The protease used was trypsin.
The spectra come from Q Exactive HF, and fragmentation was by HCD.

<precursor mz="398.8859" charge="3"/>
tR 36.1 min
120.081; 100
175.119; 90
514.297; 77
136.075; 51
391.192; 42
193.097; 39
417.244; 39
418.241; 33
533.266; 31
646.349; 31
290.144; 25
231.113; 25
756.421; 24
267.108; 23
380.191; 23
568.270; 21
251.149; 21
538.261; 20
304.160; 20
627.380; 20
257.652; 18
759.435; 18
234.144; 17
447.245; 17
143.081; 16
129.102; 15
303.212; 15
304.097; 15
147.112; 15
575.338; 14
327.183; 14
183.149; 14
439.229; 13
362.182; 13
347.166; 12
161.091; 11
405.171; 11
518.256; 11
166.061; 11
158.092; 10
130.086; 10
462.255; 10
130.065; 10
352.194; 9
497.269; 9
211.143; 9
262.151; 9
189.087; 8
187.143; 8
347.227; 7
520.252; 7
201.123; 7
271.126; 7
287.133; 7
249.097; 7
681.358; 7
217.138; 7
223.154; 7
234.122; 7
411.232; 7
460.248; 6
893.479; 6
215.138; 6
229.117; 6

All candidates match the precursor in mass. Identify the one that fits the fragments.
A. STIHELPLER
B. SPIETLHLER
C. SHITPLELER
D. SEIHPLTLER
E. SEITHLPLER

Answer: A (STIHELPLER). A count of matched b and y ions gives 13 for A, 3 for B, 5 for C, 3 for D and 8 for E.

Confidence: 0.99
Labelled peaks: [(175.119, "y1"), (514.297, "y4"), (417.244, "y3"), (756.421, "y6"), (380.191, "internal-IHE"), (568.270, "b5"), (304.160, "y2"), (627.380, "y5"), (257.652, "y4^2"), (447.245, "y7^2"), (439.229, "b4"), (362.182, "internal-IHE-H2O"), (161.091, "a2"), (158.092, "y1-NH3"), (352.194, "internal-TIH"), (497.269, "y4-NH3"), (189.087, "b2"), (287.133, "y2-NH3"), (681.358, "b6"), (411.232, "a4"), (893.479, "y7")]